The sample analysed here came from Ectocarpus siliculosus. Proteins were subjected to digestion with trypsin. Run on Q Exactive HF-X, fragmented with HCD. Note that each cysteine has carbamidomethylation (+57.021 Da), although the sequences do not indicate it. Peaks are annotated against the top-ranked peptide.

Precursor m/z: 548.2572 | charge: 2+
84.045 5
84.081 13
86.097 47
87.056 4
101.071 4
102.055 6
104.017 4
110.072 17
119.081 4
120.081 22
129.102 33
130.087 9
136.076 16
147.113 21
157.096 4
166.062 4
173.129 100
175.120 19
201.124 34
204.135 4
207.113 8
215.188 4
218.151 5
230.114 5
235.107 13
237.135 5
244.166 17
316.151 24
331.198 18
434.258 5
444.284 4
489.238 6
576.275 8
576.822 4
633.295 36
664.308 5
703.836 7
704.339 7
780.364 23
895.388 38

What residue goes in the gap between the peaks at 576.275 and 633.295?
A difference of 57.020 is observed; it matches glycine (G), residue mass 57.021.

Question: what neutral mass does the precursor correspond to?
The expression (m/z − 1.00728) × 2 evaluates to 1094.500 Da.

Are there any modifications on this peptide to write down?
No modification to report.

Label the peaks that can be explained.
{"y1": 175.12, "y4": 489.24, "y5": 576.28, "y6": 633.30, "y7": 780.36, "y8": 895.39, "b2": 201.12, "b3": 316.15, "a2": 173.13, "imm(E-H2O)": 84.05, "imm(L/I)": 86.10, "imm(Q)": 101.07, "imm(E)": 102.06, "imm(F)": 120.08}

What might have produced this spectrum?
SLDFGSGQER
Estimated confidence: very strong, 99%

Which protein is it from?
Uncharacterized protein (Esi_0322_0006, D8LL49), residues 310 to 319.

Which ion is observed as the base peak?
At m/z 173.129: a2, corresponding to the first 2 residues (SL), charge 1+, minus CO.